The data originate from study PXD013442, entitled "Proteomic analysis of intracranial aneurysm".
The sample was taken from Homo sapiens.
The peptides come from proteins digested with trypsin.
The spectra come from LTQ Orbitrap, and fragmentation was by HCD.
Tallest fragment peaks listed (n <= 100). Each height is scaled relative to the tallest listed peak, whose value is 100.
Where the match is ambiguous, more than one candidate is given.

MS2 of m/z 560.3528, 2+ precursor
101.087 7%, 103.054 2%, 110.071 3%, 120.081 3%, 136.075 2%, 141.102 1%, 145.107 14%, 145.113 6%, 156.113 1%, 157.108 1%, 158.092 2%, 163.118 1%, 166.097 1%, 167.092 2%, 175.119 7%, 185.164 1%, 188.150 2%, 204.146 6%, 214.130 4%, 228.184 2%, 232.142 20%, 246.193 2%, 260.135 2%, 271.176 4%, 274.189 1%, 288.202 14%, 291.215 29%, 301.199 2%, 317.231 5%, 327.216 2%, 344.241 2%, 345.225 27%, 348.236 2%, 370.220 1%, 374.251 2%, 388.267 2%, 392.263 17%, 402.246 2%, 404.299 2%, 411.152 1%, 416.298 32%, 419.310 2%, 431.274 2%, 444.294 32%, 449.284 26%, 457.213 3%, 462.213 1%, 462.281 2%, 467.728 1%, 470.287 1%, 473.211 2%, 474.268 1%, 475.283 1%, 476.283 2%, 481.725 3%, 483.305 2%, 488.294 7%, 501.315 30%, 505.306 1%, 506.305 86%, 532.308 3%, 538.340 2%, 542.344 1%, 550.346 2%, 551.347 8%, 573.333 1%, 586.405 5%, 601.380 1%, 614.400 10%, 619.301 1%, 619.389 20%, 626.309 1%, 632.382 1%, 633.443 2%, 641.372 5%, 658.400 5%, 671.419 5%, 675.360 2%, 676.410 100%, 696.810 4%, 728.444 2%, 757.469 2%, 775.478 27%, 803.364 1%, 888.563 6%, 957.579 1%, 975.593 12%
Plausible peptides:
* (+144.10)-SLVGLGGTK(+144.10)	firm
Theoretical neutral mass: 1118.6903 Da
Precursor error: +0.7 ppm
Matched intensity: 79%
Bond coverage: 8 of 8
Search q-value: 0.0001
Taxon: Homo sapiens
Neutral mass: 1118.691 Da
Ion assignments: 291.215 y1; 392.263 y2; 449.284 y3; 506.305 y4; 619.389 y5; 676.410 y6; 775.478 y7; 888.563 y8; 232.142 b1; 345.225 b2; 444.294 b3; 501.315 b4; 614.400 b5; 671.419 b6; 728.444 b7; 274.189 y1-NH3; 374.251 y2-H2O; 431.274 y3-H2O; 488.294 y4-H2O; 601.380 y5-H2O; 658.400 y6-H2O; 757.469 y7-H2O; 327.216 b2-H2O; 483.305 b4-H2O; 204.146 a1; 317.231 a2; 416.298 a3; 586.405 a5; 551.347 prec-H2O++; 145.107 cleaved tag